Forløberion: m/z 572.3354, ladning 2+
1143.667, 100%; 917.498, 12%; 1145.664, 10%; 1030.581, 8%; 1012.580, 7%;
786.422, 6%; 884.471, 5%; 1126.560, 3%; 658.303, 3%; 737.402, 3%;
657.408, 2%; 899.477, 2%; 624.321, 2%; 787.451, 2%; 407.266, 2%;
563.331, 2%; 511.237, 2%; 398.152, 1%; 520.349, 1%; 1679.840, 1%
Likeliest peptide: LLMEHIFKL
Confidence: almost certain, 99%
PTMs: none
Mass error: +3.5 ppm
Share of listed intensity explained: 86%
Cleavages seen: 7 of 8
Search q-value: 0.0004
Protein: Nuclear receptor subfamily 2 group C member 1 (NR2C1, P13056)
Protein positions: 474-482
Observed mass: 1142.656 Da
Stretches of unproven order: M3-E4
Fragment assignments:
mz,ion
407.266,y3
520.349,y4
657.408,y5
917.498,y7
1030.581,y8
624.321,b5
737.402,b6
884.471,b7
1012.580,b8
899.477,y7-H2O
563.331,p-H2O^2
1143.667,p
398.152,int(MEH)
511.237,int(LMEH)

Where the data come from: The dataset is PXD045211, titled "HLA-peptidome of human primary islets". Species sampled: Homo sapiens. Sample conditions: material: pancreatic islets; clinical group: non-diabetic donor; treatment: none (untreated); extract: HLA class I-bound peptides (W6/32 immunoprecipitation). These are peptides measured without any protease digest. The peptides were measured on timsTOF SCP.